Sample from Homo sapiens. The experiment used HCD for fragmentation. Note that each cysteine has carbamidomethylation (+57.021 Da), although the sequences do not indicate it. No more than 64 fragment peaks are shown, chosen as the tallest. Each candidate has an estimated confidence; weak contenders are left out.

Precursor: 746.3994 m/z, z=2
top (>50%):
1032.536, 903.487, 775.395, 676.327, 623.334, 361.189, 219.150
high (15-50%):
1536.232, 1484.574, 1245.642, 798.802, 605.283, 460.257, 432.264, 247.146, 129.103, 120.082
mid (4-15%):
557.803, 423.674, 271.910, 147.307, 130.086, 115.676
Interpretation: FVNVEKVANESQK (confidence 0.99)
Mods: none
Monoisotopic mass: 1490.7729 Da
Precursor error: +7.6 ppm
Cleavages seen: 7 of 12
Measured neutral mass: 1490.784 Da
Marked peaks: immonium F (120.08); y1-H2O (129.10); y1-NH3 (130.09); a2 (219.15); b2 (247.15); b3 (361.19); a4 (432.26); b4 (460.26); y5 (605.28); y11++ (623.33); y6 (676.33); y7 (775.40); y8 (903.49); y9 (1032.54); y11 (1245.64)